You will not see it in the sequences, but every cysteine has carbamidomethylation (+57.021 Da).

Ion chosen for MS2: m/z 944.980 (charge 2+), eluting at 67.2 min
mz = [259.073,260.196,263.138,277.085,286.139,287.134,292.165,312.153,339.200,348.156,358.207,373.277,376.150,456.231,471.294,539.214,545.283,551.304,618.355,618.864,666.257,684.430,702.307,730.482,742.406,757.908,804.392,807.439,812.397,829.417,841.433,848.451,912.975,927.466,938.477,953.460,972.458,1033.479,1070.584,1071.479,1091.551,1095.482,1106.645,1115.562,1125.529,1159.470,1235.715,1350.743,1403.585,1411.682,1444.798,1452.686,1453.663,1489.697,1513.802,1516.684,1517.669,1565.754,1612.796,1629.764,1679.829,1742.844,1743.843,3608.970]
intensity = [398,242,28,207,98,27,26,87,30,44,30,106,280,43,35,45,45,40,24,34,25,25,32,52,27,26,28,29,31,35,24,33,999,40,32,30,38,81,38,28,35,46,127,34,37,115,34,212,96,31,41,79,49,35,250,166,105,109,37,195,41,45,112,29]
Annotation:
  260.20 y2 +LK
  373.28 y3 +I
  730.48 y6 +PFI
  1235.72 y10
  618.36 y10(2+)
  1350.74 y11 +D
  1513.80 y12 +Y
  277.09 b2 +[Acetyl]-SM[Oxidation]
  376.15 b3 +V
  539.21 b4 +Y
  1159.47 b9
  1403.59 b11 +PF
  702.31 b11(2+)
  1516.68 b12 +I
  1629.76 b13 +I
  1742.84 b14 +L
  259.07 b2-H2O
  312.15 b3-CH4SO
  1565.75 b13-CH4SO
  348.16 a3
  912.98 p-CH4SO(2+)
  263.14 int(VY)
  471.29 int(PFII)
Top candidate: [Acetyl]-SM[Oxidation]VYDEYGRPFIILK
Estimated probability: 0.99
Elemental formula: C88H133N19O25S | Calculated mass: 1887.9441 Da | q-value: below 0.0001 | Protein: T-complex protein 1 subunit epsilon (PHATRDRAFT_21430, B7G2T8) | Observed mass: 1887.945 Da

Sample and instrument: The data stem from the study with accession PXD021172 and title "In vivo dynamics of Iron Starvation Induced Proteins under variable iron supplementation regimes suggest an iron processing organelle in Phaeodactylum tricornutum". This sample is of Phaeodactylum tricornutum origin. Sample conditions: material: cells. Protein digestion was performed with trypsin. The mass spectrometer used for acquisition was Q Exactive Plus.